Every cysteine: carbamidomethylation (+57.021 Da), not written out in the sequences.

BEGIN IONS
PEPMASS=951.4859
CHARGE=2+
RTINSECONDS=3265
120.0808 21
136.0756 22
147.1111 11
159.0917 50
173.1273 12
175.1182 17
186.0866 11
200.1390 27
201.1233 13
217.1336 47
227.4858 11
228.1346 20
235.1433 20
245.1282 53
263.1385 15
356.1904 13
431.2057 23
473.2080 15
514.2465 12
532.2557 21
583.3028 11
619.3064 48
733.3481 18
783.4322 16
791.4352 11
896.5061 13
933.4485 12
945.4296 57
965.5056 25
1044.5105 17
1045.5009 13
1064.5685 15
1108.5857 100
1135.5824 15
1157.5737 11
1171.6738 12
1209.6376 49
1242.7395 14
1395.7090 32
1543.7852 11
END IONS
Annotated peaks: 147.1111 -> y1+ +K | 583.3028 -> y5+ | 783.4322 -> y7+ +SL | 896.5061 -> y8+ +I | 1108.5857 -> y10+ +PD | 1209.6376 -> y11+ +T | 1395.7090 -> y12+ +W | 263.1385 -> b2+ +VY | 245.1282 -> b2-H2O+ | 235.1433 -> a2+ | 173.1273 -> internal IS-CO | 201.1233 -> internal IS | 431.2057 -> internal PFW | 532.2557 -> internal PFWT | 120.0808 -> F immonium | 136.0756 -> Y immonium | 159.0917 -> W immonium
Assignment: VYPFWTPDISLSSYVK
P(correct): 99%
Modified residues: none
Formula: C93H132N18O25
Monoisotopic mass: 1900.9611 Da
Error: -2.0 ppm
Share of listed intensity explained: 52%
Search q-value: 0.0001
Stretches of unproven order: V1-Y2, P3-F4, P7-D8, S10-L11, S12-V15

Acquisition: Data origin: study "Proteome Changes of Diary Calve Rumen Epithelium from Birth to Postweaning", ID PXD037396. Sample organism: Bos taurus. Recorded for this sample: strain: Holstein; material: rumen epithelium. Proteolysis was carried out with trypsin. Setup: Q Exactive HF, HCD.